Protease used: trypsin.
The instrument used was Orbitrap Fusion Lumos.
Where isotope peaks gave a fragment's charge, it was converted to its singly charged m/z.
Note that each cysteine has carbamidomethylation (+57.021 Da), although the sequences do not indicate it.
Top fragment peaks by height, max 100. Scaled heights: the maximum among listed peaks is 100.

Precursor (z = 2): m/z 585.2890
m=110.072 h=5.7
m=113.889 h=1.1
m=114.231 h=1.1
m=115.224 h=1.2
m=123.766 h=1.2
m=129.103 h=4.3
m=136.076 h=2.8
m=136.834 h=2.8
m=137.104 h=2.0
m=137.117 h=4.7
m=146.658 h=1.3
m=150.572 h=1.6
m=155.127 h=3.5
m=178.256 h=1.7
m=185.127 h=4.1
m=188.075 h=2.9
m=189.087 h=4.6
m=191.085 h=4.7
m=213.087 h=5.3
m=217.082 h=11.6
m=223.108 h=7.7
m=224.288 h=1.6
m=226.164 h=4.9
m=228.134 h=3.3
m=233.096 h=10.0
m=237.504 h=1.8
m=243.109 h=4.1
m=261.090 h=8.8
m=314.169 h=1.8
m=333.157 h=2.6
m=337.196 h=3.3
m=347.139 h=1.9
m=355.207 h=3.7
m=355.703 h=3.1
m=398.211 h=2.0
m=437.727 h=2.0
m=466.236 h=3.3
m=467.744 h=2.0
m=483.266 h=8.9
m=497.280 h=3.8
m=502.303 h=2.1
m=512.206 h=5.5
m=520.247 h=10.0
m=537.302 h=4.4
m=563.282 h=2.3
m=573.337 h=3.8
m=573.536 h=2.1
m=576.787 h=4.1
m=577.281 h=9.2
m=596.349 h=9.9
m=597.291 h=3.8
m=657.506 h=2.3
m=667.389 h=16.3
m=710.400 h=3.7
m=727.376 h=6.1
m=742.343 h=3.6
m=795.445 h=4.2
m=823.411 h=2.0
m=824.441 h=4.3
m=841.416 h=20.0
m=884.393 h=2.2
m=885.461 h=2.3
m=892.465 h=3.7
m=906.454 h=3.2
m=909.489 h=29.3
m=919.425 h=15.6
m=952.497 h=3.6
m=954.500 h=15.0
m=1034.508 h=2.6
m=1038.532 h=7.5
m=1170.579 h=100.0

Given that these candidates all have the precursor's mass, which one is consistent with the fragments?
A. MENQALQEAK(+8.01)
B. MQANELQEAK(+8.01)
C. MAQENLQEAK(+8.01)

A.

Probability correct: 0.99
Peaks accounted for: 909.489 is y(8), 667.389 is y(6), 233.096 is a(2), 596.349 is y(5), 483.266 is y(4), 261.090 is b(2), 1038.532 is y(9), 226.164 is y(2), 137.117 is y(1)-H2O, 795.445 is y(7), 892.465 is y(8)-NH3, 355.207 is y(3), 155.127 is y(1), 337.196 is y(3)-H2O, 466.236 is y(4)-NH3, 347.139 is a(3)